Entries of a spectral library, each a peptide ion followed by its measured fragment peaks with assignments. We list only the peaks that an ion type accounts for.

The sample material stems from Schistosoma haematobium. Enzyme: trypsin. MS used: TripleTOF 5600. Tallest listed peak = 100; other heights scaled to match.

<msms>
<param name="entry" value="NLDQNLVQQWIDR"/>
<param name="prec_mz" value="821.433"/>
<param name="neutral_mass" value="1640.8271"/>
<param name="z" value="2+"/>
<x>86.09 159.09 175.12 200.14 228.13 243.11 273.12 290.14 343.16 356.19 358.14 403.23 471.22 568.24 585.27 589.32 681.32 698.36 717.37 827.43 828.41 845.43 926.50 944.51 1057.60 1171.62 1299.70 1414.73</x>
<y>35 8 48 90 53 9 10 36 17 17 17 38 15 21 15 45 10 29 31 11 16 64 9 100 30 12 10 27</y>
<ann>"imm. L/I" "imm. W" "y1" "a2" "b2" "internal-QN" "y2-NH3" "y2" "b3" "internal-QNL" "internal-DQN" "y3" "b4" "b5-NH3" "b5" "y4" "b6-NH3" "b6" "y5" "y6-H2O" "y6-NH3" "y6" "y7-H2O" "y7" "y8" "y9" "y10" "y11"</ann>
</msms>
Estimated confidence: 99%

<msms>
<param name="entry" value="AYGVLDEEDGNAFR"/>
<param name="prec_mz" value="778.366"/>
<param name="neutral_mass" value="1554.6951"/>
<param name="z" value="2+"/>
<x>120.08 175.12 207.11 235.11 292.13 305.16 320.16 322.19 363.20 391.20 393.23 476.29 504.29 507.28 564.29 662.30 679.32 791.35 808.37 919.41 937.42 1034.44 1052.44 1147.53 1148.51 1165.53 1321.61</x>
<y>4 10 64 50 100 6 7 9 31 14 10 4 4 3 53 4 25 3 24 7 32 5 63 3 4 81 9</y>
<ann>"imm. F" "y1" "a2" "b2" "b3" "y2-NH3" "internal-YGV" "y2" "a4" "b4" "y3" "a5" "b5" "y4" "y5" "y6-NH3" "y6" "y7-NH3" "y7" "y8-H2O" "y8" "y9-H2O" "y9" "y10-H2O" "y10-NH3" "y10" "y12"</ann>
</msms>
Estimated confidence: 99%